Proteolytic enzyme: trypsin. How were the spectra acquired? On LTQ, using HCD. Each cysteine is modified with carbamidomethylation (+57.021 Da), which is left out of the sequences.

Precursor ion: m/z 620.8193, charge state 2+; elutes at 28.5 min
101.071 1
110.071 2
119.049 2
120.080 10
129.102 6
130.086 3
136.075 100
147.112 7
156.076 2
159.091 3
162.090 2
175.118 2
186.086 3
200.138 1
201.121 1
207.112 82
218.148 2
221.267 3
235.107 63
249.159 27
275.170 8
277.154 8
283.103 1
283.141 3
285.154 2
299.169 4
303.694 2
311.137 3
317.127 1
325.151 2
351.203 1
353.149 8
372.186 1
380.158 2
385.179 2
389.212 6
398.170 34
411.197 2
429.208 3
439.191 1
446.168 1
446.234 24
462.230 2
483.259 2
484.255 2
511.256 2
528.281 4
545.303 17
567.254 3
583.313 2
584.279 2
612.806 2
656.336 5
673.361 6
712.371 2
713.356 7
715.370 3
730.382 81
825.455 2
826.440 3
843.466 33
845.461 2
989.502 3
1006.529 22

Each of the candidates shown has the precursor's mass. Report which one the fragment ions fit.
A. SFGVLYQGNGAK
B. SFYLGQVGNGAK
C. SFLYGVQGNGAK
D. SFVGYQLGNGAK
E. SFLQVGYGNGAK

The answer is B, SFYLGQVGNGAK.

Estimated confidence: near certain
Peak labels:
imm(Q)	101.071
imm(F)	120.080
y(1)-18	129.102
y(1)-17	130.086
imm(Y)	136.075
y(1)	147.112
internal-GQ	186.086
y(2)-18	200.138
y(2)-17	201.121
a(2)	207.112
y(2)	218.148
b(2)	235.107
internal-YL-28	249.159
y(3)	275.170
internal-YL	277.154
internal-FY-28	283.141
internal-GQV	285.154
internal-LGQ	299.169
internal-FY	311.137
y(4)-17	372.186
b(3)-18	380.158
y(4)	389.212
b(3)	398.170
y(5)-17	429.208
y(5)	446.234
internal-YLGQ	462.230
a(4)	483.259
b(4)	511.256
y(6)-17	528.281
y(6)	545.303
y(7)-17	656.336
y(7)	673.361
y(8)-17	713.356
y(8)	730.382
y(9)-17	826.440
y(9)	843.466
y(10)-17	989.502
y(10)	1006.529